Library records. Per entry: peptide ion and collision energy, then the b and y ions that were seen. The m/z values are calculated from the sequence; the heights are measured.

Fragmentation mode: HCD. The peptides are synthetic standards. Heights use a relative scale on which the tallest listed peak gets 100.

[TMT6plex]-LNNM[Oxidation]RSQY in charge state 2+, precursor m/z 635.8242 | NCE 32
182.081 22 y(1)
310.140 26 y(2)
343.254 100 b(1)
397.172 12 y(3)
437.742 51 b(5)++
457.297 55 b(2)
481.258 22 b(6)++
545.287 80 b(7)++
553.273 53 y(4)
571.340 89 b(3)
700.308 9 y(5)
718.376 36 b(4)
928.394 64 y(7)

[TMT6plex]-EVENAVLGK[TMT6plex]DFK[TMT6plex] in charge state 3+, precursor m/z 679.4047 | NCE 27
359.213 33 b(1)
376.276 14 y(1)
458.281 11 b(2)
498.318 9 y(4)++
523.344 82 y(2)
526.829 32 y(5)++
583.371 34 y(6)++
587.324 17 b(3)
632.905 16 y(7)++
638.371 13 y(3)
668.424 10 y(8)++
699.922 30 b(9)++
701.367 8 b(4)
725.445 22 y(9)++
757.435 100 b(10)++
772.404 11 b(5)
789.966 15 y(10)++
830.969 10 b(11)++
839.501 24 y(11)++
871.472 13 b(6)
984.556 4 b(7)
1052.651 5 y(5)

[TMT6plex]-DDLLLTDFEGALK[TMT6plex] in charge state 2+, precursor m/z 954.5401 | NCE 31
345.197 31 b(1)
376.276 87 y(1)
460.224 91 b(2)
489.360 24 y(2)
573.308 59 b(3)
617.418 53 y(4)
686.392 100 b(4)
746.461 18 y(5)
799.476 81 b(5)
893.529 79 y(6)
900.524 18 b(6)
1008.556 37 y(7)
1015.551 47 b(7)
1109.604 36 y(8)
1222.688 36 y(9)
1291.662 20 b(9)

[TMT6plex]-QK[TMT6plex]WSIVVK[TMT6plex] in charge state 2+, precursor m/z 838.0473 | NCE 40
344.252 3 y(4)++
358.229 70 b(1)
376.276 100 y(1)
475.344 56 y(2)
480.808 13 y(6)++
494.803 34 b(4)++
551.345 15 b(5)++
574.413 36 y(3)
600.879 6 b(6)++
650.413 1 b(7)++
659.437 6 y(7)++
687.497 54 y(4)
715.487 69 b(2)
774.529 16 y(5)
901.566 34 b(3)
960.608 33 y(6)
988.598 57 b(4)
1101.682 33 b(5)
1200.750 24 b(6)
1299.819 9 b(7)
1317.866 6 y(7)

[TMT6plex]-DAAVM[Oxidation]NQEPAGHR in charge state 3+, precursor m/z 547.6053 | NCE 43
175.119 31 y(1)
269.148 5 y(5)++
312.178 4 y(2)
345.197 16 b(1)
369.199 9 y(3)
416.234 36 b(2)
440.236 14 y(4)
487.271 100 b(3)
537.289 65 y(5)
586.340 66 b(4)
666.332 7 y(6)
733.375 4 b(5)
794.390 3 y(7)
908.433 1 y(8)

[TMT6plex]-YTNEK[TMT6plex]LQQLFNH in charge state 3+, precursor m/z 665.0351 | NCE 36
156.077 100 y(1)
270.120 11 y(2)
393.234 3 b(1)
417.188 3 y(3)
494.281 1 b(2)
530.272 2 y(4)
547.816 17 b(5)++
604.358 16 b(6)++
608.324 2 b(3)
668.387 24 b(7)++
732.417 43 b(8)++
737.367 3 b(4)
788.959 20 b(9)++
862.493 9 b(10)++
919.514 11 b(11)++